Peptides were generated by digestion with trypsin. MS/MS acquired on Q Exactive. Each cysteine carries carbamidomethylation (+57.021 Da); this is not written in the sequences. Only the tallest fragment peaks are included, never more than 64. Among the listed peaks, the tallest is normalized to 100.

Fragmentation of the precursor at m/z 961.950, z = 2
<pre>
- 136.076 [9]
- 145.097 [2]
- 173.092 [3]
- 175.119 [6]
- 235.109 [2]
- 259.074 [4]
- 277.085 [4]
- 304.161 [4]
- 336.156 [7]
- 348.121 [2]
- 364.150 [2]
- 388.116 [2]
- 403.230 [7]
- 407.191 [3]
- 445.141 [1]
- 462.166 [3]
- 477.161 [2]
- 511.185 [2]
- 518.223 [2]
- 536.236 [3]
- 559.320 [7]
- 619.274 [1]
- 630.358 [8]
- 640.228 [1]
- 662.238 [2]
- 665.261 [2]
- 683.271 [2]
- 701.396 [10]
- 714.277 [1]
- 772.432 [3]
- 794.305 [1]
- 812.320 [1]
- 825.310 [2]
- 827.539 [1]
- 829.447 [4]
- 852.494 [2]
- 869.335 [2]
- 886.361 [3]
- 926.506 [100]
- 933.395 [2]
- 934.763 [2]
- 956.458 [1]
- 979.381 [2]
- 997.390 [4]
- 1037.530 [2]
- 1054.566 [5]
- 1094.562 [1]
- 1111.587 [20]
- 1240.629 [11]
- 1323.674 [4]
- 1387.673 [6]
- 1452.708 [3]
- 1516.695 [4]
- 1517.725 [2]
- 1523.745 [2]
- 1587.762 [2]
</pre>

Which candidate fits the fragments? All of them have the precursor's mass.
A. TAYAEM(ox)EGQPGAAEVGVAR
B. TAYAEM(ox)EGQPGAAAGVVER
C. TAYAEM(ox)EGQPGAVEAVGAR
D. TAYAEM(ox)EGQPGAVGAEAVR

The answer is B, TAYAEM(ox)EGQPGAAAGVVER. Matched b and y ions stand at 20 for A, 22 for B, 19 for C and 19 for D.

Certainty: confident
Peak identities: {"imm. Y": 136.08, "a2": 145.10, "b2": 173.09, "y1": 175.12, "int(AY)": 235.11, "int(EM(ox)-H2O)": 259.07, "int(EM(ox))": 277.09, "y2": 304.16, "b3": 336.16, "int(AEM(ox))": 348.12, "int(YAE)": 364.15, "y3": 403.23, "b4": 407.19, "int(M(ox)EGQ)": 462.17, "int(YAEM(ox))": 511.19, "b5-H2O": 518.22, "b5": 536.24, "y5": 559.32, "b6-CH4SO": 619.27, "y6": 630.36, "b6-H2O": 665.26, "b6": 683.27, "y7": 701.40, "y8": 772.43, "b7-H2O": 794.31, "b7": 812.32, "y9": 829.45, "b8": 869.34, "y10": 926.51, "b9-CH4SO": 933.40, "b9-H2O": 979.38, "b9": 997.39, "y11-NH3": 1037.53, "y11": 1054.57, "y12-NH3": 1094.56, "y12": 1111.59, "y13": 1240.63, "y14-CH4SO": 1323.67, "y14": 1387.67, "y15-CH4SO": 1452.71, "y15": 1516.70, "y16-CH4SO": 1523.75}